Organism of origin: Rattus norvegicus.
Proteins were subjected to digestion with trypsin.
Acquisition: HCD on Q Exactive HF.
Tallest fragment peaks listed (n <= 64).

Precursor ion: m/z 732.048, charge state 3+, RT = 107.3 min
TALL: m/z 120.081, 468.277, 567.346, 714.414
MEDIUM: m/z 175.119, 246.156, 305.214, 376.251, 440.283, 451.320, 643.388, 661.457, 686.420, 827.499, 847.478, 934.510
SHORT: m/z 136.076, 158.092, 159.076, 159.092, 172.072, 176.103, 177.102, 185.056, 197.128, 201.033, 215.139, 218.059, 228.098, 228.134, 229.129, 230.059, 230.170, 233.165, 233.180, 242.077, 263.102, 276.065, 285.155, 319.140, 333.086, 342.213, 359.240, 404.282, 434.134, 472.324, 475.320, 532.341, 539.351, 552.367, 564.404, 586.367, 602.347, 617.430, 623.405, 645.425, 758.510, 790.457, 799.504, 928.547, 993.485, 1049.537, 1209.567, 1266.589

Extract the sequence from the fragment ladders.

The neutral mass is 2193.122 Da for the 3+ precursor at m/z 732.048.

Start at 19.018 (water plus a proton) and follow the y series from the C-terminus:
y1 175.119: +156.101 = R
y2 246.156: +71.037 = A
y3 359.240: +113.084 = L/I
y4 472.324: +113.084 = L/I
y5 586.367: +114.043 = N
y6 643.388: +57.021 = G
y7 790.457: +147.069 = F
y8 847.478: +57.021 = G
y9 934.510: +87.032 = S
y10 1049.537: +115.027 = D
y11 1209.567: +160.030 = C(+57.02)
y12 1266.589: +57.022 = G
Subtract the last y ion from the whole peptide (MH+): 927.54 = an unassigned stretch

We read the b series from the N-terminus, starting from a proton (1.007):
b1 468.277: +467.270 = Y with the terminal +304.21
b2 567.346: +99.069 = V
b3 714.414: +147.068 = F
b4 827.499: +113.085 = L/I
b5 928.547: +101.048 = T

It matches (+304.21)-YVFITGC(+57.02)DSGFGNLLAR, which is 2193.121 Da by calculation. The mass differences alone cannot distinguish L from I.

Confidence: near certain
Peak identities:
120.081 Imm-F
136.076 Imm-Y
158.092 y1-NH3
159.076 TG internal
172.072 GN internal
175.119 y1
197.128 IT-H2O internal
215.139 IT internal
218.059 GC(+57.02) internal
228.134 NL internal
229.129 y2-NH3
246.156 y2
276.065 C(+57.02)D internal
285.155 GNL internal
305.214 tag ion
319.140 FGN internal
333.086 GC(+57.02)D internal
342.213 y3-NH3
359.240 y3
434.134 TGC(+57.02)D internal
440.283 a1
468.277 b1
472.324 y4
539.351 a2
567.346 b2
586.367 y5
643.388 y6
686.420 a3
714.414 b3
790.457 y7
799.504 a4
827.499 b4
847.478 y8
928.547 b5
934.510 y9
1049.537 y10
1209.567 y11
1266.589 y12
Looks chimeric with: (+304.21)-VAGLLVLNYSHDYNHWLATK(+304.21)/4 at m/z 731.41, with y1 451.320, b2 475.320, b3 532.341, y2 552.367, y3 623.405, b4 645.425, b5 758.510